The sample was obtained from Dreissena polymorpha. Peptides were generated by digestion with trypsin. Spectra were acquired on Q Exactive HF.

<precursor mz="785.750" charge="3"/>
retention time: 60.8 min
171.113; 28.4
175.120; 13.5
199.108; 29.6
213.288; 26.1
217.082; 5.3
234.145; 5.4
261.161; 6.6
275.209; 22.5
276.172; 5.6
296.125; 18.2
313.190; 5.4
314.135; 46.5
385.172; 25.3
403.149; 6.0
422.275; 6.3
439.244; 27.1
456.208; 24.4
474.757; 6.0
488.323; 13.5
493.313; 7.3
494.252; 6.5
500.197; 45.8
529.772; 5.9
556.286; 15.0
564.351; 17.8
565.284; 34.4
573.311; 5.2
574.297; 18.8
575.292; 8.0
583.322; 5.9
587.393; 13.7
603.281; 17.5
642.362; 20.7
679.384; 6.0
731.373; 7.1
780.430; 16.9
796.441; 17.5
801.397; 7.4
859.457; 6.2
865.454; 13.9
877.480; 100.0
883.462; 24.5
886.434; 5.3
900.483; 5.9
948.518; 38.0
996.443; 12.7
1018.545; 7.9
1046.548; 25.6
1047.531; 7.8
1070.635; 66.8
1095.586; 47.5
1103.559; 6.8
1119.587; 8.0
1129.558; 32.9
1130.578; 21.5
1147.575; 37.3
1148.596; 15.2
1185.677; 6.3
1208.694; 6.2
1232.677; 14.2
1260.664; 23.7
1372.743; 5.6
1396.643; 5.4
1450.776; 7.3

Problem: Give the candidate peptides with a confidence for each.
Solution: AATLREPGSYTLFAPTDAAFKK
Confidence: confident

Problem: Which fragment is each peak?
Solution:
171.11 → int PT-CO
199.11 → int PT
217.08 → int TD
261.16 → int LF
275.21 → y2+
276.17 → int FK
296.13 → int PTD-H2O
314.14 → int PTD
385.17 → int APTD
422.28 → y3+
439.24 → y8++
456.21 → int PTDAA
474.76 → y9++
493.31 → y4+
564.35 → y5+
565.28 → b11-H2O++
574.30 → b11++
603.28 → int PTDAAF
642.36 → b6+
679.38 → y6+
731.37 → b14-NH3++
780.43 → y7+
796.44 → b8+
859.46 → y8-H2O+
865.45 → b9-H2O+
877.48 → y8+
883.46 → b9+
948.52 → y9+
1095.59 → y10+
1119.59 → a11+
1129.56 → b11-H2O+
1147.58 → b11+
1260.66 → b12+

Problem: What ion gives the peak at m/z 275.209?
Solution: mz=275.209; ion=y2+; description=the last 2 residues (KK), charge 1+

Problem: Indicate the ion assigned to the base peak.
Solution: The signal at m/z 877.480 corresponds to y8+, namely the last 8 residues (PTDAAFKK), charge 1+.

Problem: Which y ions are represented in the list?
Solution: y2, y3, y4, y5, y6, y7, y8, y9 and y10.